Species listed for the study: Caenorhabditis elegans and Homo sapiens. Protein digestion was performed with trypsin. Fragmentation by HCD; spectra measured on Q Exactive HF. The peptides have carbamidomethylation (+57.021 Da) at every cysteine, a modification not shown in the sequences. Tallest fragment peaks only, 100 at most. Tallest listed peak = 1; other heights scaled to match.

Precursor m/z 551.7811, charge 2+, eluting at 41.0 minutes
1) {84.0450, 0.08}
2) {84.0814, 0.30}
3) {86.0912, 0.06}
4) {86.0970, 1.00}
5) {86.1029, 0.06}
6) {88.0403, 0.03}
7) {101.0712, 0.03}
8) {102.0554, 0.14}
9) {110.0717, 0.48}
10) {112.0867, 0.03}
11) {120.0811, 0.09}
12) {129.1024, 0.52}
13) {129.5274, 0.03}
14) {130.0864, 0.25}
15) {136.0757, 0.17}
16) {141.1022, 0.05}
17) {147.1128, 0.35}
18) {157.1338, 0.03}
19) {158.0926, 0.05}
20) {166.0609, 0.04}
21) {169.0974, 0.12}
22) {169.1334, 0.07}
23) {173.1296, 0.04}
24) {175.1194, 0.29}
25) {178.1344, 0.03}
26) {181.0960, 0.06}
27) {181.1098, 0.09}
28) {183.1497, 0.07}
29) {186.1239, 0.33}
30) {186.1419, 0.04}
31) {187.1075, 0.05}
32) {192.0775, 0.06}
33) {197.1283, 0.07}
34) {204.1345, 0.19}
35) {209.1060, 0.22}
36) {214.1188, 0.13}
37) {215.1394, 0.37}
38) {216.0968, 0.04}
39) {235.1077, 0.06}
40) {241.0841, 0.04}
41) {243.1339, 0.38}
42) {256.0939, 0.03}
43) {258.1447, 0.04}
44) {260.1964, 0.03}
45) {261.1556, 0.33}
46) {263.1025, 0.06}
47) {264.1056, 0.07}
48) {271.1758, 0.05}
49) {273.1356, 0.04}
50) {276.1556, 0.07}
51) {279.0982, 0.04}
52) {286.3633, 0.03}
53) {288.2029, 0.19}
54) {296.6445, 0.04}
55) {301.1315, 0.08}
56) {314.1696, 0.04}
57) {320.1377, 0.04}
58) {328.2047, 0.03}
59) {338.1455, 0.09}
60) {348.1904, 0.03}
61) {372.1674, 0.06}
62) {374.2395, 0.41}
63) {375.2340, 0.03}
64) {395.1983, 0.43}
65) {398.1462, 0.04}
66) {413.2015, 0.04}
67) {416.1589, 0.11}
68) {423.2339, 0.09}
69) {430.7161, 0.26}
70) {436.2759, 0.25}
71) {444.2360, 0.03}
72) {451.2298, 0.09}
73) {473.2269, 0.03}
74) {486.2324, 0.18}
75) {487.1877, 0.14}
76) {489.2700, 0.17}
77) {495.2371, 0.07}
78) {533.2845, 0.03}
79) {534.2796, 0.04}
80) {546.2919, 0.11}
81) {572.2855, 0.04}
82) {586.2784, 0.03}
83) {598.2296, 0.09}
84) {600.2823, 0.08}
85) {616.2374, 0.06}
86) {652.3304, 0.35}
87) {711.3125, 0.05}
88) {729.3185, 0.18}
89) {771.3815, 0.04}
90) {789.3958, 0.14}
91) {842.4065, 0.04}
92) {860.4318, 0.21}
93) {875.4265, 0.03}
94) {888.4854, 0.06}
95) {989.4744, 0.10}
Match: IEAHYDIGGK
Confidence in the match: 99%
Elemental formula: C49H75N13O16
Calculated monoisotopic mass: 1101.5455 Da
Mass error: +2.0 ppm
Explained intensity: 69%
Bonds covered: 9 of 9
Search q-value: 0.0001
Organism: Caenorhabditis elegans
Residues whose order the peaks leave open: none
Fragment annotation: 84.0450 -> imm E-H2O | 84.0814 -> imm K-NH3 | 86.0970 -> imm L/I | 88.0403 -> imm D | 102.0554 -> imm E | 110.0717 -> imm H | 129.1024 -> y1-H2O | 130.0864 -> y1-NH3 | 136.0757 -> imm Y | 147.1128 -> y1 | 186.1239 -> y2-H2O | 187.1075 -> y2-NH3 | 204.1345 -> y2 | 215.1394 -> a2 | 243.1339 -> b2 | 261.1556 -> y3 | 273.1356 -> internal-HY-CO | 279.0982 -> internal-YD | 301.1315 -> internal-HY | 314.1696 -> b3 | 320.1377 -> internal-EAH-H2O | 338.1455 -> internal-EAH | 372.1674 -> internal-AHY | 374.2395 -> y4 | 395.1983 -> y7++ | 416.1589 -> internal-HYD | 423.2339 -> a4 | 430.7161 -> y8++ | 451.2298 -> b4 | 486.2324 -> y9-H2O++ | 489.2700 -> y5 | 495.2371 -> y9++ | 652.3304 -> y6 | 711.3125 -> b6-H2O | 729.3185 -> b6 | 771.3815 -> y7-H2O | 789.3958 -> y7 | 842.4065 -> b7 | 860.4318 -> y8 | 989.4744 -> y9